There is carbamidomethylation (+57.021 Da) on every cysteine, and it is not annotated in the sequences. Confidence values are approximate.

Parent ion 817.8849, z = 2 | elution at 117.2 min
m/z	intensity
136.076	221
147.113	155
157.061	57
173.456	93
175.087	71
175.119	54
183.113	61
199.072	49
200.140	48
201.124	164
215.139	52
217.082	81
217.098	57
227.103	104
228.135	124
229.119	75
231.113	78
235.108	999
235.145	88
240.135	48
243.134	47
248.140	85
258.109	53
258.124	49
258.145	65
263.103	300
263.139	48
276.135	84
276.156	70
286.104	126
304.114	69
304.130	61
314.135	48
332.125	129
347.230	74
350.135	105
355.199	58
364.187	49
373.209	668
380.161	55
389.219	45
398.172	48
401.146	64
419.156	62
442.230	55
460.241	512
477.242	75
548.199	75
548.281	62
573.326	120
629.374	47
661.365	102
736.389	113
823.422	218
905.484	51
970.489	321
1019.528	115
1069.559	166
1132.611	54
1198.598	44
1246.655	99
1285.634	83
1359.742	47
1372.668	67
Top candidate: DFSSEVFSYLSPEK, probability 0.99
Precursor error: +2.5 ppm | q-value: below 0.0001 | Protein's organism: Fusobacterium nucleatum
Peak assignments: y1 +K = 147.113, y2 +E = 276.156, y3 +P = 373.209, y4 +S = 460.241, y5 +L = 573.326, y6 +Y = 736.389, y7 +S = 823.422, y8 +F = 970.489, y9 +V = 1069.559, y10 +E = 1198.598, y11 +S = 1285.634, y12 +S = 1372.668, b2 +DF = 263.103, b3 +S = 350.135, y2-H2O = 258.145, y3-H2O = 355.199, y4-H2O = 442.230, b3-H2O = 332.125, b4-H2O = 419.156, b5-H2O = 548.199, a2 = 235.108, internal LS-H2O = 183.113, internal SE-H2O = 199.072, internal LS = 201.124, internal SE = 217.082, internal PE = 227.103, internal EV = 229.119, internal SSE-H2O = 286.104, internal SSE = 304.114, internal SPE = 314.135, internal SYL = 364.187, internal FSY-H2O = 380.161, internal FSY = 398.172, immonium Y = 136.076

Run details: Species sampled: Fusobacterium nucleatum subsp. nucleatum ATCC 23726. Recorded for this sample: strain: ATCC 23726; material: cells; genome: NZ_CP028109.1. Digest: trypsin. Mass spectrometer: Orbitrap Fusion. Fragmentation method: HCD.